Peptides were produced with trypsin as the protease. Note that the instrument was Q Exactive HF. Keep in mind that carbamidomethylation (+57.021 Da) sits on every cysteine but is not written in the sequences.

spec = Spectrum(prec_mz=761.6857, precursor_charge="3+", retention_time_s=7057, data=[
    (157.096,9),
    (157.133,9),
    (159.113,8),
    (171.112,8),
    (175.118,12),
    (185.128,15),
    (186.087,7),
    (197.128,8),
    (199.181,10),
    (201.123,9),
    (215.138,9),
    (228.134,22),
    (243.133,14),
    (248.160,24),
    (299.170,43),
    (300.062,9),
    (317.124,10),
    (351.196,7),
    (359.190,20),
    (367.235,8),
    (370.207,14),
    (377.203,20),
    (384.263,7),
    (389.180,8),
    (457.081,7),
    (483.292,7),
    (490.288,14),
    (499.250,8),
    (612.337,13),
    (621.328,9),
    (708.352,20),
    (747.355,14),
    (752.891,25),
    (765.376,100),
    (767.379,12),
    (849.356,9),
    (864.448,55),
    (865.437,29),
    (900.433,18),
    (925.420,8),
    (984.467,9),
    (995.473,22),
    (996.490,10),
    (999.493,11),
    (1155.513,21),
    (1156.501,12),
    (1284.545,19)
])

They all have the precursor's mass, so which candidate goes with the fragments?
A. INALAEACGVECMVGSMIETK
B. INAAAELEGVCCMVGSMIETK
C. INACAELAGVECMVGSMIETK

Answer: A
The b and y ions that match come to 16 for A, 12 for B and 14 for C.

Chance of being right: 0.99
Annotated peaks: [(157.10, "internal GV"), (157.13, "internal AL-CO"), (185.13, "internal AL"), (186.09, "internal NA"), (215.14, "internal IE-CO"), (228.13, "b2"), (243.13, "internal IE"), (248.16, "y2"), (299.17, "b3"), (359.19, "y3-H2O"), (370.21, "internal NALA"), (377.20, "y3"), (483.29, "b5"), (490.29, "y4"), (612.34, "b6"), (621.33, "y5"), (708.35, "y6"), (765.38, "y7"), (864.45, "y8"), (900.43, "b9"), (995.47, "y9"), (999.49, "b10"), (1155.51, "y10"), (1284.55, "y11")]